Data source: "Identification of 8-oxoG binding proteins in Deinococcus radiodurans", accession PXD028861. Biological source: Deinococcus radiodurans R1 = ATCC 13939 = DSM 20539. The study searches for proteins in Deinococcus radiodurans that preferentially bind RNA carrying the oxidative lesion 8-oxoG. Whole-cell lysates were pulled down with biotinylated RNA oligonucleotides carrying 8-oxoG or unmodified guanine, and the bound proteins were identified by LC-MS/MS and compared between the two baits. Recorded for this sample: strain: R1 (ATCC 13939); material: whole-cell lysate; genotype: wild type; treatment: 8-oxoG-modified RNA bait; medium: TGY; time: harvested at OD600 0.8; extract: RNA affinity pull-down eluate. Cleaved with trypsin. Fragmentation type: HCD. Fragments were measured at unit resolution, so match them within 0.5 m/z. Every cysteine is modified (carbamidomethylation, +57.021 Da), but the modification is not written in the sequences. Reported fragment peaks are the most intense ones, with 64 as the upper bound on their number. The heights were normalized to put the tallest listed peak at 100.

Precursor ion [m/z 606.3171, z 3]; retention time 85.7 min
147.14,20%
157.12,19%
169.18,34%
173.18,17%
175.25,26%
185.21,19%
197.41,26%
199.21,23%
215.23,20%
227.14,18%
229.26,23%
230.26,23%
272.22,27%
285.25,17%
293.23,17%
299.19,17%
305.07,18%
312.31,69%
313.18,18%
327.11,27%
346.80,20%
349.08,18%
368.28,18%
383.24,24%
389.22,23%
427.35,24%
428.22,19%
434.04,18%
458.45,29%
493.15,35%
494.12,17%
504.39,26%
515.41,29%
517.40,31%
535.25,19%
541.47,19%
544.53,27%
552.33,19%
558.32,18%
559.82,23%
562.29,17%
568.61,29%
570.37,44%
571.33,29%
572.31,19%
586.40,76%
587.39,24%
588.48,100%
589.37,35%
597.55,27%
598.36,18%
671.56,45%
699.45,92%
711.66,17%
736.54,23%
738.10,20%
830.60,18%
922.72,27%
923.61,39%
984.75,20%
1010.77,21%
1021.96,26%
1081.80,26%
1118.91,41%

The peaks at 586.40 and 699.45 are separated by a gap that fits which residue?
Gap: 113.05 | Match: leucine or isoleucine (L/I) | Residue mass: 113.08

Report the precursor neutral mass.
First m/z − 1.00728, then × 3: 1815.929 Da.

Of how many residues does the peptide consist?
It has 16 residues.

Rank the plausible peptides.
DRINSIPVDAMFSPVR, probability 98%

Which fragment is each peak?
y1 at 175.25, b2 at 272.22, b3-17 at 368.28, y4 at 458.45, b10^2+ at 541.47, y10^2+ at 559.82, b5 at 586.40, b5 isotope at 587.39, y5-17 at 588.48, y5-17 isotope at 589.37, b12-18^2+ or a6 at 671.56, b6 at 699.45, y6 at 736.54, y8 at 922.72, b9 at 1010.77, b10 at 1081.80, y10 at 1118.91

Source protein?
DNA-directed RNA polymerase subunit alpha (rpoA, Q9RSJ6), residues 154 to 169.

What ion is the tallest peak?
mz=588.48; ion=y5-17; description=the last 5 residues (FSPVR), charge 1+ after loss of ammonia